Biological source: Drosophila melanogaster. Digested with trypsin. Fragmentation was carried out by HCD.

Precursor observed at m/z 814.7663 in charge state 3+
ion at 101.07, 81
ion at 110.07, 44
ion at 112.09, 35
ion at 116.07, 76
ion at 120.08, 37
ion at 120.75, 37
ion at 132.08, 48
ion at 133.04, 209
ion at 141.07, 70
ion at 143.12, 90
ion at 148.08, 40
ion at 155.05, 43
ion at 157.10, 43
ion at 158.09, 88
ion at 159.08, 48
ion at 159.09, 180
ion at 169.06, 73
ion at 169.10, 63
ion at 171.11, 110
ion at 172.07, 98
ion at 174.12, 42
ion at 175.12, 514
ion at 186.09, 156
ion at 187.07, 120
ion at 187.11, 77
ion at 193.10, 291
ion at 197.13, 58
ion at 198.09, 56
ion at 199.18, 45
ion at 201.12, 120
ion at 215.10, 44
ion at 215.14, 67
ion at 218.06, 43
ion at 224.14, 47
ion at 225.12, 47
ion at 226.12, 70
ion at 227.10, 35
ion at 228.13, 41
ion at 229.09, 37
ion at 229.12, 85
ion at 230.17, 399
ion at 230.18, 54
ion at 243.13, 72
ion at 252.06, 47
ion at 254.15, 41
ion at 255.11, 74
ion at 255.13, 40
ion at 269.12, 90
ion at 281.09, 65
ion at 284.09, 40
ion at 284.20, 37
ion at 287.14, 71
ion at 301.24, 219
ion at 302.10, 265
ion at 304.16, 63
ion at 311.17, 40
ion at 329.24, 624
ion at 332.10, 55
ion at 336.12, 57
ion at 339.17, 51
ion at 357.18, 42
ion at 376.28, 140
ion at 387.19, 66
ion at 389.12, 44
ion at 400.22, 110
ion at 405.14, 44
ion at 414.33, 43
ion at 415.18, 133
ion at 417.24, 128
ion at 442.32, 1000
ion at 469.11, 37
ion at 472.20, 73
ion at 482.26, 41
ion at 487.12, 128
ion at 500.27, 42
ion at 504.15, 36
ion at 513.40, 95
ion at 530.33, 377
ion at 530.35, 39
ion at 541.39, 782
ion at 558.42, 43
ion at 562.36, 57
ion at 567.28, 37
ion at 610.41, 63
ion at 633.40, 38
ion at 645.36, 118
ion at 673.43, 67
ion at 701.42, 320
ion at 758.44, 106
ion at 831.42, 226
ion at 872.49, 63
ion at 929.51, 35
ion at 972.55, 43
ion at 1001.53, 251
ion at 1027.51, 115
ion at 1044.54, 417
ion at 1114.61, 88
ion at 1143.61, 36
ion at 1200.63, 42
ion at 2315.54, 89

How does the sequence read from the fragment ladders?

The uncharged mass of the precursor at m/z 814.7663 (3+) is 2441.277 Da.

y-ion series, C-terminus onward, starting at 19.018 (water plus a proton):
y1 175.12: +156.10 = R
y2 304.16: +129.04 = E
y3 417.24: +113.08 = L/I
y4 530.33: +113.09 = L/I
y5 645.36: +115.03 = D
y ion 831.42: +186.06 = a gap (could be W, or A + D, or E + G, in either order)
y ion 1001.53: +170.11 = a gap (could be A + V, or G + L/I, in either order)
y ion 1114.61: +113.08 = L/I
Beyond the last y ion, up to the whole peptide (MH+): 1327.67 = a gap of unknown composition

b series, reading in from the N-terminus, initial value a proton (1.007):
b1 329.24: +328.23 = V with the terminal +229.16
b2 442.32: +113.08 = L/I
b3 541.39: +99.07 = V
b4 701.42: +160.03 = C(+57.02)
b5 758.44: +57.02 = G
b6 872.49: +114.05 = N
b7 929.51: +57.02 = G
b8 1044.54: +115.03 = D
b9 1143.61: +99.07 = V
b10 1200.63: +57.02 = G

Between the cleavages of b 1200.63 and y 1114.61, by the precursor mass: 128.05 = Q

So far the sequence reads [TMT6plex]-VLVC[Carbamidomethyl]GNGDVGQL<170.11><186.06>DLLER, with masses in place of the unread parts. L is written for L/I.

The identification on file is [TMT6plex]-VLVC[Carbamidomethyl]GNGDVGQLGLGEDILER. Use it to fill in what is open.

The gap of 170.11 is GL, calculated 170.106.
The gap of 186.06 is GE, calculated 186.064.
Total: 2441.279 Da calculated, 2441.277 Da from the precursor.

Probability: 0.99
Fragment matches: 101.07: Q immonium | 112.09: R-17 immonium | 133.04: C(cam) immonium | 143.12: internal LG-28 | 157.10: internal VG | 158.09: y(1)-17 | 159.08: internal GE-28 | 169.06: internal GE-18 | 171.11: internal LG | 172.07: internal GN | 175.12: y(1) | 186.09: internal GQ | 187.07: internal GE | 187.11: internal DV-28 | 201.12: internal DI-28 | 215.10: internal DV | 215.14: internal LE-28 | 218.06: internal C[Carbamidomethyl]G | 225.12: internal LE-18 | 228.13: internal GLG | 229.09: internal GNG | 229.12: internal DI | 230.17: tag ion | 243.13: internal LE | 284.09: internal GED-18 | 284.20: internal LGL | 287.14: y(2)-17 | 301.24: a(1) | 302.10: internal GED | 304.16: y(2) | 329.24: b(1) | 332.10: internal C[Carbamidomethyl]GN | 357.18: internal GLGE | 389.12: internal C[Carbamidomethyl]GNG | 400.22: y(3)-17 | 414.33: a(2) | 415.18: internal LGED | 417.24: y(3) | 442.32: b(2) | 513.40: a(3) | 530.33: y(4) | 541.39: b(3) | 645.36: y(5) | 673.43: a(4) | 701.42: b(4) | 758.44: b(5) | 831.42: y(7) | 872.49: b(6) | 929.51: b(7) | 1001.53: y(9) | 1027.51: b(8)-17 | 1044.54: b(8) | 1114.61: y(10) | 1143.61: b(9) | 1200.63: b(10)